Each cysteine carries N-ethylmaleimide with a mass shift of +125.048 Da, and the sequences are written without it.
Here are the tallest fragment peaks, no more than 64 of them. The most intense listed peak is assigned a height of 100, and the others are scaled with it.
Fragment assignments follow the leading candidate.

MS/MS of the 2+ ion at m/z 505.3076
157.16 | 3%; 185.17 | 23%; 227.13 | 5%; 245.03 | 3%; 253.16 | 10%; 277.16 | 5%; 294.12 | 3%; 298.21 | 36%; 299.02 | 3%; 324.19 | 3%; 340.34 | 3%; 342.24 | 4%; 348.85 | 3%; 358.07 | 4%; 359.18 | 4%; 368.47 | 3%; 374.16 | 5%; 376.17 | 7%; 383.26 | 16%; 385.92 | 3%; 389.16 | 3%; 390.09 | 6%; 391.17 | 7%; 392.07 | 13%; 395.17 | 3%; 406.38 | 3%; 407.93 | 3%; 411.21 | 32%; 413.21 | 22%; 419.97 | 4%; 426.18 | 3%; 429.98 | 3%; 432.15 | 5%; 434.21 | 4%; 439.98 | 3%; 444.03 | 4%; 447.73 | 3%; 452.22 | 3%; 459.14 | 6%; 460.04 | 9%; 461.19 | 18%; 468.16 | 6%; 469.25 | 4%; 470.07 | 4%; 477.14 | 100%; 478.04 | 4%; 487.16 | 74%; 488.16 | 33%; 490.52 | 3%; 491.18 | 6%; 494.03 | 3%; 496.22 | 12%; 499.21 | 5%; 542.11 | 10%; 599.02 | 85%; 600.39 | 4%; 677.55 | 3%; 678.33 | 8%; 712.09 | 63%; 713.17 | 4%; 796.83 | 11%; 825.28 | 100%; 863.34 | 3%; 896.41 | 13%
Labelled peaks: 294.12 = y2 +FK, 395.17 = y3 +T, 542.11 = y4 +F, 599.02 = y5 +G, 712.09 = y6 +L, 825.28 = y7 +I, 413.21 = y7²⁺, 896.41 = y8 +A, 185.17 = b2 +IA, 298.21 = b3 +I, 411.21 = b4 +L, 468.16 = b5 +G, 863.34 = b8 +FTF, 496.22 = prec-H2O²⁺, 713.17 = y6 iso1
Top hit: IAILGFTFK
Match confidence: 99%
Calculated mass: 1008.6008 Da
Mass error: -0.2 ppm

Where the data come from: Enzyme used for proteolysis: trypsin. These are CID spectra acquired on Orbitrap Fusion Lumos. Expect fragment mass errors of up to 0.5 m/z.